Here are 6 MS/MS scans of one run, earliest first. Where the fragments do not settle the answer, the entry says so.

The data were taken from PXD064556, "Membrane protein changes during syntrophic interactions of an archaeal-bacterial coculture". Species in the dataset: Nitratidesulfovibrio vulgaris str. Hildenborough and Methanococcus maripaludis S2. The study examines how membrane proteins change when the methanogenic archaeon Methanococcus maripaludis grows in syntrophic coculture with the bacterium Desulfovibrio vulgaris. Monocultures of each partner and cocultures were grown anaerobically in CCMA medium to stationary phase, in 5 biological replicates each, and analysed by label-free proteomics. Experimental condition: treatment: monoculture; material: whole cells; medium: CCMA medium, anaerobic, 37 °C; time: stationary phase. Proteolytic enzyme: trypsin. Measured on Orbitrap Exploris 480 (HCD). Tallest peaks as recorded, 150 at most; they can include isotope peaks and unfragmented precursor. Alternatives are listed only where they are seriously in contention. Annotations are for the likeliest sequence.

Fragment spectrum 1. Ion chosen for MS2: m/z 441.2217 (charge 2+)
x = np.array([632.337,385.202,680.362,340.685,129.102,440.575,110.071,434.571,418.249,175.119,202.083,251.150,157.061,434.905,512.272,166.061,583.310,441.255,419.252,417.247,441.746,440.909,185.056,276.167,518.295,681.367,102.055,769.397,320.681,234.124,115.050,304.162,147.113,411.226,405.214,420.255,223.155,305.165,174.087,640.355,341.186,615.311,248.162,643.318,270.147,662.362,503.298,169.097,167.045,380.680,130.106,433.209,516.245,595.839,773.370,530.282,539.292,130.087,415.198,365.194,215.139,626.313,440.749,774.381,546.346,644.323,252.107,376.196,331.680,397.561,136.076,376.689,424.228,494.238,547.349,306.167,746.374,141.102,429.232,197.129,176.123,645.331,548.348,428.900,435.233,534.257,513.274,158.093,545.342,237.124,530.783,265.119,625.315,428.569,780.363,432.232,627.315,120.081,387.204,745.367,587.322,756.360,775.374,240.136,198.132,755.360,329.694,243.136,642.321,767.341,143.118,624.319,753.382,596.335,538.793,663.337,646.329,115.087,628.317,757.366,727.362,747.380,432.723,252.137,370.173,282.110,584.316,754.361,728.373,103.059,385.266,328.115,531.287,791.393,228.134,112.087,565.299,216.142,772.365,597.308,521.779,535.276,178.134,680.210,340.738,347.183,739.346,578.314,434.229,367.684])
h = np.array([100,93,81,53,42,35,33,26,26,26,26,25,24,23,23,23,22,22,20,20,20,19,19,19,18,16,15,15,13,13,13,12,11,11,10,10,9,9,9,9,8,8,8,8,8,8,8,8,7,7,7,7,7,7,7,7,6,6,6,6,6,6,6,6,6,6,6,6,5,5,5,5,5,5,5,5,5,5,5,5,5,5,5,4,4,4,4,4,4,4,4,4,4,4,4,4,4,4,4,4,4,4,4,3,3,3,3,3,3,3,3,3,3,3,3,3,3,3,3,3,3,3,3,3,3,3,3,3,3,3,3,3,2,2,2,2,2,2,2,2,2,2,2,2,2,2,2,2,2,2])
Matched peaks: y(1)-H2O = 129.102, y(1)-NH3 = 130.087, y(1)-H2O 13C = 130.106, imm. Y = 136.076, y(1) = 147.113, a(2) = 174.087, b(2)-NH3 = 185.056, b(2) = 202.083, y(2) = 248.162, PAT-H2O internal = 252.137, PAT internal = 270.147, b(3)-NH3 = 282.110, y(6)-H2O^2+ = 331.680, y(6)^2+ = 340.685, y(6)^2+ 13C = 341.186, b(4) = 370.173, y(3) = 411.226, PATY internal = 433.209, y(4) = 512.272, y(4) 13C = 513.274, PATYT internal = 534.257, y(5)-H2O = 565.299, y(5) = 583.310, y(5) 13C = 584.316, y(6)-NH3 = 663.337, y(6) = 680.362, y(6) 13C = 681.367
Call: SNPATYTK - very strong, 99%
Probably mixed in: IHNLETR (2+, m/z 441.74): y(1) = 175.119, b(2) = 251.150, y(2) = 276.167, b(3) = 365.194, y(4) = 518.295, y(5) = 632.337, y(6) = 769.397

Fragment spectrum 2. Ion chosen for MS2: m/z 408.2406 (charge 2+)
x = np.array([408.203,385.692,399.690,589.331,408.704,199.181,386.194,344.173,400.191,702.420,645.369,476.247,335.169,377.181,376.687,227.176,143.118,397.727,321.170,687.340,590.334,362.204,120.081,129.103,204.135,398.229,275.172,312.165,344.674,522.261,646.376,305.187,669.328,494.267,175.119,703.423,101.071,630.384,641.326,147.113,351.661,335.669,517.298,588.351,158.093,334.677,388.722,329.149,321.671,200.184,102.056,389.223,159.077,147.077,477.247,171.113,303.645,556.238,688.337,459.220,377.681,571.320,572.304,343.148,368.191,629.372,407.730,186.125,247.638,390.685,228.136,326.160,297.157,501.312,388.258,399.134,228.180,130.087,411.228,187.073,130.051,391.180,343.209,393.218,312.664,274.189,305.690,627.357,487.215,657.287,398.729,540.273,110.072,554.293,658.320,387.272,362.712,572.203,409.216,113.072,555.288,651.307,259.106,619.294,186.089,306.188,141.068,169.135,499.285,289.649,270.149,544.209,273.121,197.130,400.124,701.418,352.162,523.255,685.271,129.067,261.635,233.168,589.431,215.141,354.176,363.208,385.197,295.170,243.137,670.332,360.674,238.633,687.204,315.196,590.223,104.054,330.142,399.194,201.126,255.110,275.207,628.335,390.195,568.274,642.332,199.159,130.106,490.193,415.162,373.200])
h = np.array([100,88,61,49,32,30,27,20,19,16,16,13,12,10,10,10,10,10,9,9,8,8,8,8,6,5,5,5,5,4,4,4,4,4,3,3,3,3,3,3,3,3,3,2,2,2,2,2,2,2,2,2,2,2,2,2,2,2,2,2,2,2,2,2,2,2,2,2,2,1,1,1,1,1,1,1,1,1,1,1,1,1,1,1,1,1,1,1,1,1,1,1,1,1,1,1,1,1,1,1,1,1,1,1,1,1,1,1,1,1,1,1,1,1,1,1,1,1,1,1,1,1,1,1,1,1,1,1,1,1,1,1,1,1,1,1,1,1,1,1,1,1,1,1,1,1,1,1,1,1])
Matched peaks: a(2) = 143.118, y(1)-NH3 = 158.093, b(2) = 171.113, y(1) = 175.119, b(3) = 228.136, y(2) = 274.189, b(4)-H2O = 297.157, y(3) = 387.272, y(4) = 501.312, y(5)-NH3 = 571.320, y(5) = 588.351, y(6)-H2O = 627.357, y(6)-NH3 = 628.335, y(6) = 645.369, y(6) 13C = 646.376
Call: GLGSNIVR - strong, 90%

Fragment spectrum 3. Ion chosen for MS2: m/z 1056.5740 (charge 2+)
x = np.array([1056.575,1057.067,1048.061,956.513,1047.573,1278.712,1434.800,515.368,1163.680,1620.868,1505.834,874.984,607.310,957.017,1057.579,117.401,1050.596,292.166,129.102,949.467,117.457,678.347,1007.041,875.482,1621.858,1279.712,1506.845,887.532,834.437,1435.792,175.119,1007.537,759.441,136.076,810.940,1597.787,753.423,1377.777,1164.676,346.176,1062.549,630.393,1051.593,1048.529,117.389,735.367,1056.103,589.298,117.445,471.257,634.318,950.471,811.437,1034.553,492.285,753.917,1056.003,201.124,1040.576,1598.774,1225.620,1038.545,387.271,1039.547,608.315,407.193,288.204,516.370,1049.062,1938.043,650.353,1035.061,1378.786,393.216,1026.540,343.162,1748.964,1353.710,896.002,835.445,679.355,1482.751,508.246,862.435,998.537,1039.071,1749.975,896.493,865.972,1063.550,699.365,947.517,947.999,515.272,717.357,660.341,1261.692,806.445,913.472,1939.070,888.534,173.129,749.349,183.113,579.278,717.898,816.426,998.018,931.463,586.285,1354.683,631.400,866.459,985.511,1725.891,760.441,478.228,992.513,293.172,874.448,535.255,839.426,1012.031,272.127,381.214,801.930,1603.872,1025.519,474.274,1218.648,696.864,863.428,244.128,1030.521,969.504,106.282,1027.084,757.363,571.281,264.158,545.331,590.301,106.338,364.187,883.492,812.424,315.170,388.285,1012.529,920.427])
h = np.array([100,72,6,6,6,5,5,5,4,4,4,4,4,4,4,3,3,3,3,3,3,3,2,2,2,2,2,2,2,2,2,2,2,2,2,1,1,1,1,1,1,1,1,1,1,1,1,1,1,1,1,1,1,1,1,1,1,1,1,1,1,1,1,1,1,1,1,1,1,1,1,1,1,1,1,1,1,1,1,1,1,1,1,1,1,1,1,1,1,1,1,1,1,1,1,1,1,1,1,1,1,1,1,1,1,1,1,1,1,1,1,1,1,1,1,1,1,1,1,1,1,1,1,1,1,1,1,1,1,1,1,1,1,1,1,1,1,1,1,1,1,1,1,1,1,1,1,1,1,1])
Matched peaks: imm. Y = 136.076, a(2) = 173.129, y(1) = 175.119, b(2)-H2O = 183.113, b(2) = 201.124, KD internal = 244.128, GVD internal = 272.127, y(2) = 288.204, YK internal = 292.166, YK internal 13C = 293.172, KDA internal = 315.170, DAGV internal = 343.162, b(3)-H2O = 346.176, b(3) = 364.187, y(3) = 387.271, TYK internal = 393.216, YKD internal = 407.193, b(4)-H2O = 474.274, YKDA internal = 478.228, b(4) = 492.285, y(4) = 515.368, y(4) 13C = 516.370, b(5)-H2O = 589.298, b(5)-H2O 13C = 590.301, b(5) = 607.310, b(5) 13C = 608.315, y(5) = 630.393, y(5) 13C = 631.400, a(6) = 650.353, b(6)-H2O = 660.341, b(6) = 678.347, b(6) 13C = 679.355, b(7)-H2O = 717.357, y(12)^2+ = 717.898, b(7) = 735.367, y(13)^2+ = 753.423, y(6) = 759.441, y(6) 13C = 760.441, y(14)-H2O^2+ = 801.930, a(8) = 806.445, y(14)^2+ = 810.940, y(14)^2+ 13C = 811.437, b(8)-H2O = 816.426, b(8) = 834.437, b(8) 13C = 835.445, y(15)-H2O^2+ = 865.972, y(15)-NH3^2+ = 866.459, y(15)^2+ = 874.984, y(15)^2+ 13C = 875.482, y(7) = 887.532, y(7) 13C = 888.534, b(9)-H2O = 931.463, y(16)-H2O^2+ = 947.517, y(16)-NH3^2+ = 947.999, b(9) = 949.467, b(9) 13C = 950.471, y(16)^2+ = 956.513, y(16)^2+ 13C = 957.017, y(17)-NH3^2+ = 998.537, y(17)^2+ = 1007.041, y(17)^2+ 13C = 1007.537, a(10) = 1034.553, prec-H2O^2+ = 1047.573, prec-NH3^2+ = 1048.061, y(8) = 1050.596, y(8) 13C = 1051.593, prec^2+ = 1056.575, b(10) = 1062.549, b(10) 13C = 1063.550, y(9) = 1163.680, y(9) 13C = 1164.676, b(11) = 1225.620, y(10)-NH3 = 1261.692, y(10) = 1278.712, y(10) 13C = 1279.712, b(12) = 1353.710, y(11) = 1377.777, y(11) 13C = 1378.786, y(12) = 1434.800, y(12) 13C = 1435.792, b(13) = 1482.751, y(13) = 1505.834, y(13) 13C = 1506.845, b(14) = 1597.787, y(14) = 1620.868, y(14) 13C = 1621.858, b(15) = 1725.891, y(15) = 1748.964, y(15) 13C = 1749.975, b(17) = 1938.043
Call: VTYKDAGVDIYKEDKVIR - very strong, 99%

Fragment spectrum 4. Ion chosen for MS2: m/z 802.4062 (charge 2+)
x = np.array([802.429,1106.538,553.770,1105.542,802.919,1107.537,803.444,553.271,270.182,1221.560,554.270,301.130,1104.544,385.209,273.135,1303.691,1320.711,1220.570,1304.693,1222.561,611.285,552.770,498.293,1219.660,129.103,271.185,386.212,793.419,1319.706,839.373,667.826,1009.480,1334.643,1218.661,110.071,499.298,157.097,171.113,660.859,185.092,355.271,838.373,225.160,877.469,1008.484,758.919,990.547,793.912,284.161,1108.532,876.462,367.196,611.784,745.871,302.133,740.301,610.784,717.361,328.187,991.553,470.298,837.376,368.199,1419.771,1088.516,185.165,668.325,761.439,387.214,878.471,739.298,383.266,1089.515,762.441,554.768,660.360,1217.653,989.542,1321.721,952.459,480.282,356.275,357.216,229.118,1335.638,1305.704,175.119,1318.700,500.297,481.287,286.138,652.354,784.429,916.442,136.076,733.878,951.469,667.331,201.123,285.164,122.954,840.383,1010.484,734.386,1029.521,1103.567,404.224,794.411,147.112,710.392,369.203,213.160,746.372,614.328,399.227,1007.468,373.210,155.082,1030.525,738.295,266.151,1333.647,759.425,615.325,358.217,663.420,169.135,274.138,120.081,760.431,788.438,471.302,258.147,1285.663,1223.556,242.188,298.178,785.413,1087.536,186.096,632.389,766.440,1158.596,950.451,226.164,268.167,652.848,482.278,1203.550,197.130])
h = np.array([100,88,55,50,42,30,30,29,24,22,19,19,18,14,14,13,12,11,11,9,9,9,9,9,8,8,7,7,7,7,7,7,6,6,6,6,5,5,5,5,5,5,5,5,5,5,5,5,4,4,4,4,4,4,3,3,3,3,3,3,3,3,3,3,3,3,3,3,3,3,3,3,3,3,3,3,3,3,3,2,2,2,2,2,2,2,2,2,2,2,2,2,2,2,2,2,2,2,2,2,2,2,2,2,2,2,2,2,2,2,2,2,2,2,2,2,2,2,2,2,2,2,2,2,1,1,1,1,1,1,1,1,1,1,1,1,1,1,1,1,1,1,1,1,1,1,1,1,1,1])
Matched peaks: imm. H = 110.071, imm. F = 120.081, y(1)-H2O = 129.103, imm. Y = 136.076, y(1) = 147.112, y(2)-NH3 = 258.147, a(2) = 273.135, a(2) 13C = 274.138, b(2) = 301.130, b(2) 13C = 302.133, y(8)-NH3^2+ = 480.282, y(11)^2+ = 652.354, y(5) = 663.420, y(12)^2+ = 733.878, y(12)^2+ 13C = 734.386, y(11)-H2O = 1285.663, y(11) = 1303.691, y(11) 13C = 1304.693, y(11) 13C2 = 1305.704
Call: HYPDDVVDKFIQK - moderate, 75%
Probably mixed in: SPVTIDIDESIGKAR (2+, m/z 800.93): y(1) = 175.119, b(2) = 185.092, b(3) = 284.161, b(4) = 385.209, b(5) = 498.293, y(7) = 760.431, y(10) = 1103.567

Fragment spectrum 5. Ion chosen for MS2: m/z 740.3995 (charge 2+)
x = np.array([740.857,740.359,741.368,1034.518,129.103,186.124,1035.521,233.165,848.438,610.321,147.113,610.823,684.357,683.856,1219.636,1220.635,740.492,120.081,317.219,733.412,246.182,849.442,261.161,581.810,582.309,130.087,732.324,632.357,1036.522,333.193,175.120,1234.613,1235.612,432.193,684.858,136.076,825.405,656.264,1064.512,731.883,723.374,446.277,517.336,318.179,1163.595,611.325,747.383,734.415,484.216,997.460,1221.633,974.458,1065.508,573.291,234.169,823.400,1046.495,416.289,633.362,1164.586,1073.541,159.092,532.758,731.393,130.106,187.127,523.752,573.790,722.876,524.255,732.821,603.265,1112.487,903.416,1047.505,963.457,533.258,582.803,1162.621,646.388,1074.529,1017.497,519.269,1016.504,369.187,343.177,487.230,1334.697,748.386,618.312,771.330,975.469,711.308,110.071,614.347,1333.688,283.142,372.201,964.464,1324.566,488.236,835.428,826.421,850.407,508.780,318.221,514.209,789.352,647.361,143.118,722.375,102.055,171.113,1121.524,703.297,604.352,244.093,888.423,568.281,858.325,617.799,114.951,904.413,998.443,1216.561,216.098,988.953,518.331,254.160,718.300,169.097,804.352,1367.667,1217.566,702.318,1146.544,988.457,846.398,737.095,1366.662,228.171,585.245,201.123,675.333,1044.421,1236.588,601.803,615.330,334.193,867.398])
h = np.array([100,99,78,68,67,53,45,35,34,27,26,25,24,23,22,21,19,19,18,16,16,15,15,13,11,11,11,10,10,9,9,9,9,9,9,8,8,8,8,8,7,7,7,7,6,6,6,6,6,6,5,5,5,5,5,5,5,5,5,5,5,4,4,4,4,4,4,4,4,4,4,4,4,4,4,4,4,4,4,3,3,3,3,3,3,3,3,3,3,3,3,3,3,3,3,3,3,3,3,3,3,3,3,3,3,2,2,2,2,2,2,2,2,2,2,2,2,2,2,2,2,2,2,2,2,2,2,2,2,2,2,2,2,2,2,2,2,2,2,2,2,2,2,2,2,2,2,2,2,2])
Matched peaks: imm. E = 102.055, imm. F = 120.081, y(1)-H2O = 129.103, y(1)-NH3 = 130.087, y(1)-H2O 13C = 130.106, VA-CO internal = 143.118, y(1) = 147.113, imm. W = 159.092, VA internal = 171.113, GK internal = 186.124, GK internal 13C = 187.127, TV internal = 201.123, y(2)-H2O = 228.171, a(2) = 233.165, a(2) 13C = 234.169, y(2) = 246.182, b(2) = 261.161, y(3) = 317.219, b(3) = 318.179, y(3) 13C = 318.221, FGK internal = 333.193, FGK internal 13C = 334.193, GKW internal = 372.201, y(4) = 416.289, b(4) = 446.277, GKWD internal = 487.230, y(5) = 517.336, FGKW internal = 519.269, b(9)-H2O^2+ = 523.752, b(9)-H2O^2+ 13C = 524.255, b(9)^2+ = 532.758, b(9)^2+ 13C = 533.258, b(10)-H2O^2+ = 573.291, b(10)-H2O^2+ 13C = 573.790, y(10)^2+ = 581.810, y(10)^2+ 13C = 582.309, y(11)-NH3^2+ = 601.803, y(11)^2+ = 610.321, y(11)^2+ 13C = 610.823, y(11)^2+ 13C2 = 611.325, b(5)-H2O = 614.347, b(5)-NH3 = 615.330, b(5) = 632.357, b(5) 13C = 633.362, y(12)^2+ = 683.856, y(12)^2+ 13C = 684.357, y(12)^2+ 13C2 = 684.858, prec-H2O^2+ = 731.393, prec-NH3^2+ = 731.883, y(7) = 733.412, y(7) 13C = 734.415, b(6) = 747.383, b(6) 13C = 748.386, y(8) = 848.438, y(8) 13C = 849.442, b(8) = 963.457, b(8) 13C = 964.464, y(9)-H2O = 1016.504, y(9)-NH3 = 1017.497, y(9) = 1034.518, y(9) 13C = 1035.521, y(9) 13C2 = 1036.522, b(9)-H2O = 1046.495, b(9)-H2O 13C = 1047.505, b(9) = 1064.512, b(9) 13C = 1065.508, b(10)-NH3 = 1146.544, y(10) = 1162.621, y(11) = 1219.636, y(11) 13C = 1220.635, y(11) 13C2 = 1221.633, b(11) = 1234.613, b(11) 13C = 1235.612, b(12) = 1333.688, b(12) 13C = 1334.697
Call: LFGKWDSETVAVK - very strong, 99%

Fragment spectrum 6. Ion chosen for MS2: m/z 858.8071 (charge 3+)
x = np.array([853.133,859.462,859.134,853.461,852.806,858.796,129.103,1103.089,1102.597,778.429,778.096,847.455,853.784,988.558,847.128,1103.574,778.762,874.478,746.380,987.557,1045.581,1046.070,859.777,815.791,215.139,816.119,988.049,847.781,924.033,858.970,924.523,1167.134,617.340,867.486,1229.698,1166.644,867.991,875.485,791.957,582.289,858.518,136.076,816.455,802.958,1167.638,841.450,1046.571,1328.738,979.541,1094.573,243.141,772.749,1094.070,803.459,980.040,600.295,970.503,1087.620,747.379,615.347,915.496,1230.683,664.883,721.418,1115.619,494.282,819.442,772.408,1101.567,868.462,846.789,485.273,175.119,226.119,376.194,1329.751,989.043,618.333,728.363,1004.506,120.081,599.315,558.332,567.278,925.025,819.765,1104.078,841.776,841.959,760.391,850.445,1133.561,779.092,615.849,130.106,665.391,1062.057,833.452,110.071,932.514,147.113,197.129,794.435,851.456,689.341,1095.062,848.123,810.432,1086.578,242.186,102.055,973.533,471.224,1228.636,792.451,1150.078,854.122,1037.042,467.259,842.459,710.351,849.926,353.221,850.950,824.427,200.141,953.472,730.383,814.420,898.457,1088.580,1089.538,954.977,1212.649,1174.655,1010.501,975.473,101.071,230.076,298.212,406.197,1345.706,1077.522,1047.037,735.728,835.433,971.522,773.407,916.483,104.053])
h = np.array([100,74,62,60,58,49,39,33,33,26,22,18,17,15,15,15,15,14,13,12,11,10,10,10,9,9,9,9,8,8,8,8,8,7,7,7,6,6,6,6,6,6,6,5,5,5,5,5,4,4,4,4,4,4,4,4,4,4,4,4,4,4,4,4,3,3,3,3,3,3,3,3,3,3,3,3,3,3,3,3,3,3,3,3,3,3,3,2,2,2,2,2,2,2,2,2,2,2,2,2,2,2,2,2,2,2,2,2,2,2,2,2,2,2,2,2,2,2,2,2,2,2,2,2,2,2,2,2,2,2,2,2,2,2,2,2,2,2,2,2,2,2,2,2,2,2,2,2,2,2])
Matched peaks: imm. Q = 101.071, a(1) = 102.055, imm. Y = 136.076, y(1) = 175.119, a(2) = 215.139, ND internal = 230.076, LK internal = 242.186, b(4)^2+ = 243.141, b(3)-H2O = 353.221, y(3) = 376.194, IEY internal = 406.197, b(4)-H2O = 467.259, NDQI internal = 471.224, b(4) = 485.273, y(8)^2+ = 494.282, y(9)^2+ = 558.332, b(9)^2+ = 567.278, b(5)-H2O = 582.289, y(5)-H2O = 599.315, b(5) = 600.295, y(10)^2+ = 615.347, y(10)^2+ 13C = 615.849, y(5) = 617.340, y(11)^2+ = 664.883, b(6)-H2O = 710.351, y(12)^2+ = 721.418, b(6) = 728.363, b(12)^2+ = 730.383, y(6) = 746.380, y(6) 13C = 747.379, y(19)^3+ = 778.096, y(19)^3+ 13C = 778.429, y(19)^3+ 13C2 = 778.762, y(19)^3+ 13C3 = 779.092, b(13)^2+ = 794.435, y(13)^2+ = 802.958, y(13)^2+ 13C = 803.459, y(20)^3+ = 815.791, y(20)^3+ 13C = 816.119, y(20)^3+ 13C2 = 816.455, b(7)-NH3 = 824.427, b(7) = 841.450, b(7) 13C = 842.459, prec-H2O^3+ = 852.806, prec-NH3^3+ = 853.133, prec-NH3^3+ 13C = 853.461, y(14)^2+ = 867.486, y(14)^2+ 13C = 867.991, y(7) = 874.478, y(7) 13C = 875.485, y(15)-NH3^2+ = 915.496, y(15)^2+ = 924.033, b(8)-NH3 = 953.472, b(8) = 970.503, b(16)^2+ = 979.541, b(16)^2+ 13C = 980.040, y(8) = 987.557, y(17)-NH3^2+ = 1037.042, y(17)^2+ = 1045.581, y(18)-NH3^2+ = 1094.070, y(18)-NH3^2+ 13C = 1094.573, y(18)^2+ = 1102.597, y(18)^2+ 13C = 1103.089, b(9) = 1133.561, y(19)^2+ = 1166.644, y(10)-NH3 = 1212.649, b(10)-H2O = 1228.636, y(10) = 1229.698, y(11) = 1328.738, y(11) 13C = 1329.751, b(11) = 1345.706
Call: ELKNDQIEYIVNKLKEQINSR - very strong, 99%